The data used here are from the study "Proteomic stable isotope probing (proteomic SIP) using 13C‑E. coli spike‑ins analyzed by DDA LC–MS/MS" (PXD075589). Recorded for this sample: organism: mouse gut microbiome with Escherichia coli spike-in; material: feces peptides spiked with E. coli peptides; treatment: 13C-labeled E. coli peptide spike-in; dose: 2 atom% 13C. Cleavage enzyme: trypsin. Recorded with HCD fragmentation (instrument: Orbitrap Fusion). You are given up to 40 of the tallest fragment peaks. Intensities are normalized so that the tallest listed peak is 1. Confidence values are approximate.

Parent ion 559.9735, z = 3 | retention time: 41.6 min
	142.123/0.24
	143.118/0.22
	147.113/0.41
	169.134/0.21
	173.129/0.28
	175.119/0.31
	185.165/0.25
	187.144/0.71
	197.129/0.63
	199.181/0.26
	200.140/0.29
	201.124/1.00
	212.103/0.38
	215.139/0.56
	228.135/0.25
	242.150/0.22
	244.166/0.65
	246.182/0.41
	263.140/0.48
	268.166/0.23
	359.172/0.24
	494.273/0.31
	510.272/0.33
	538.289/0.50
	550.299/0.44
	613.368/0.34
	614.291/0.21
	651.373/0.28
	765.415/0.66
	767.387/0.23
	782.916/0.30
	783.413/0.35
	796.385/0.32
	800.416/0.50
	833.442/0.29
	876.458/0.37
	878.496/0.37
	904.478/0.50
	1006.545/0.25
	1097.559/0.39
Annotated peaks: {"147.113": "y1", "246.182": "y2", "538.289": "y4", "651.373": "y5", "765.415": "y6", "878.496": "y7", "782.916": "y13 2+", "215.139": "b2", "800.416": "b7", "197.129": "b2-H2O", "187.144": "a2", "783.413": "y13 2+ 13C"}
Proposed peptide: ITDKDVQINIYEVK [high]
Share of listed intensity explained: 37% | Cleavages seen: 8 of 13 | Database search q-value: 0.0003 | Neutral mass: 1676.899 Da